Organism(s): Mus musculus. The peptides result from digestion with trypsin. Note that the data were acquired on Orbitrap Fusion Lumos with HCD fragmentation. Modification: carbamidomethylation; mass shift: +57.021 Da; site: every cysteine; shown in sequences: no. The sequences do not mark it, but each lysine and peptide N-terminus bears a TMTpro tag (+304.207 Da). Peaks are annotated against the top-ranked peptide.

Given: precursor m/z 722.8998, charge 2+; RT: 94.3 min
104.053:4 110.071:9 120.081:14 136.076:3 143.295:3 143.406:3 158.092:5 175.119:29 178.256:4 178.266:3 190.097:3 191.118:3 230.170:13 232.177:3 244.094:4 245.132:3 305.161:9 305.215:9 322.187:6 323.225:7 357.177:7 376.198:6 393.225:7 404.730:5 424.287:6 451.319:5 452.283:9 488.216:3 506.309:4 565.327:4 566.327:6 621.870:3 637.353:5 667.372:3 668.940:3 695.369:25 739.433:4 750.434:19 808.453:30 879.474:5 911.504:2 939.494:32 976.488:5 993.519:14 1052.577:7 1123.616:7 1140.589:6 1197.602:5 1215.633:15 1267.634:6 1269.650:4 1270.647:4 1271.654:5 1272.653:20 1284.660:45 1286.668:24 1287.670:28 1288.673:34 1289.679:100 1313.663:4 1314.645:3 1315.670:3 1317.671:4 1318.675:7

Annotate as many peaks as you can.
- y1, 175.119
- y2, 322.187
- y3, 393.225
- y4, 506.309
- y5, 637.353
- y6, 750.434
- y7, 879.474
- y8, 993.519
- b1, 452.283
- b2, 566.327
- b3, 695.369
- b4, 808.453
- b5, 939.494
- b6, 1052.577
- b7, 1123.616
- y1-17, 158.092
- y2-17, 305.161
- y3-17, 376.198
- y8-17, 976.488
- a1, 424.287
- a3, 667.372
- a5, 911.504
- internal NEL, 357.177
- internal NELM, 488.216
- M immonium, 104.053
- F immonium, 120.081
- cleaved tag, 305.215

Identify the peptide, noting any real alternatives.
FNELMIAFR
Match confidence: 0.99

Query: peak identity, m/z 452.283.
Assignment for m/z 452.283: b1, i.e. the first residue (F), charge 1+.

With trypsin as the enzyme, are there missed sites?
None.

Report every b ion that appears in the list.
b1, b2, b3, b4, b5, b6 and b7.